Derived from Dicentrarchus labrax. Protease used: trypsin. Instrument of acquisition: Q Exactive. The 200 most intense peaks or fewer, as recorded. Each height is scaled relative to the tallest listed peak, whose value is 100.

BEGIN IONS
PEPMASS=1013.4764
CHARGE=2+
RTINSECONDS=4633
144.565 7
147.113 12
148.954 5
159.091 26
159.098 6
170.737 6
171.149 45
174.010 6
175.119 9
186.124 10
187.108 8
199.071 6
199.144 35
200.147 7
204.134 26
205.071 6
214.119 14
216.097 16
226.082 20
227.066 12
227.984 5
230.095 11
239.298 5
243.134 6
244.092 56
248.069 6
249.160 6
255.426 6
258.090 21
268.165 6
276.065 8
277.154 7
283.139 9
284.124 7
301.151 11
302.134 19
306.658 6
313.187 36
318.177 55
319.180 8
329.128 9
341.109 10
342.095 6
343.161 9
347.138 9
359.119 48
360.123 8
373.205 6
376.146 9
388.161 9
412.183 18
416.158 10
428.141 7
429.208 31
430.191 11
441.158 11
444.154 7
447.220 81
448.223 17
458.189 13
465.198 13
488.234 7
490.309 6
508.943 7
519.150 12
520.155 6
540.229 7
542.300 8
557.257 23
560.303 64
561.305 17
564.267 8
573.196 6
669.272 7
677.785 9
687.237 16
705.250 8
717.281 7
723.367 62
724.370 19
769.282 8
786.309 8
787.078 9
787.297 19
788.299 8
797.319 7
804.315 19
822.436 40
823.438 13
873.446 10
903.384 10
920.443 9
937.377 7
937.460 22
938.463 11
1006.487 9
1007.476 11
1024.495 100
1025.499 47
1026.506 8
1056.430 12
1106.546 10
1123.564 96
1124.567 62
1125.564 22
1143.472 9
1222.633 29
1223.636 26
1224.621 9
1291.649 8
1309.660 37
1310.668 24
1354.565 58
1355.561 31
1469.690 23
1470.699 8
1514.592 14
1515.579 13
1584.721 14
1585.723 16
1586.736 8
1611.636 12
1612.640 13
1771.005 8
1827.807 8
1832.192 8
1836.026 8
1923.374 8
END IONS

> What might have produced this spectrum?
{"VVNEDC(+57.02)SVVSDVYIENGK": "firm"}

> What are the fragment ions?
[(147.113, "y1"), (171.149, "a2"), (186.124, "y2-18"), (187.108, "y2-17"), (199.144, "b2"), (200.147, "b2 isotope"), (204.134, "y2"), (214.119, "internal VN"), (216.097, "internal NE-28"), (226.082, "internal NE-18"), (243.134, "internal IE"), (244.092, "internal NE"), (248.069, "internal C(+57.02)S"), (249.160, "internal YI-28"), (276.065, "internal DC(+57.02)"), (277.154, "internal YI"), (284.124, "internal VSD-18"), (301.151, "y3-17"), (302.134, "internal VSD"), (313.187, "b3"), (318.177, "y3"), (319.180, "y3 isotope"), (329.128, "internal C(+57.02)SV-18"), (341.109, "internal NED-18"), (343.161, "internal VNE"), (347.138, "internal C(+57.02)SV"), (359.119, "internal NED"), (360.123, "internal NED isotope"), (373.205, "internal SVVS"), (429.208, "y4-18"), (430.191, "y4-17"), (447.220, "y4"), (448.223, "y4 isotope"), (458.189, "internal VNED"), (465.198, "internal SDVY"), (519.150, "internal NEDC(+57.02)"), (520.155, "internal NEDC(+57.02) isotope"), (540.229, "b5-17"), (557.257, "b5"), (560.303, "y5"), (561.305, "y5 isotope"), (717.281, "b6"), (723.367, "y6"), (724.370, "y6 isotope"), (786.309, "b7-18"), (787.297, "b7-17"), (788.299, "b7-17 isotope"), (804.315, "b7"), (822.436, "y7"), (823.438, "y7 isotope"), (903.384, "b8"), (920.443, "y8-17"), (937.460, "y8"), (938.463, "y8 isotope"), (1006.487, "y9-18"), (1007.476, "y9-17"), (1024.495, "y9"), (1025.499, "y9 isotope"), (1026.506, "y9 2nd isotope"), (1106.546, "y10-17"), (1123.564, "y10"), (1124.567, "y10 isotope"), (1125.564, "y10 2nd isotope"), (1222.633, "y11"), (1223.636, "y11 isotope"), (1291.649, "y12-18"), (1309.660, "y12"), (1310.668, "y12 isotope"), (1469.690, "y13"), (1470.699, "y13 isotope"), (1584.721, "y14"), (1585.723, "y14 isotope"), (1586.736, "y14 2nd isotope"), (1827.807, "y16")]

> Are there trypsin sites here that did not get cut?
Zero missed sites.

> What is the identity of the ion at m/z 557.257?
m/z: 557.257 | Ion: b5 | Description: the first 5 residues (VVNED), charge 1+

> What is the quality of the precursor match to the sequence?
The error is +1.1 ppm relative to the theoretical m/z of 1013.4753.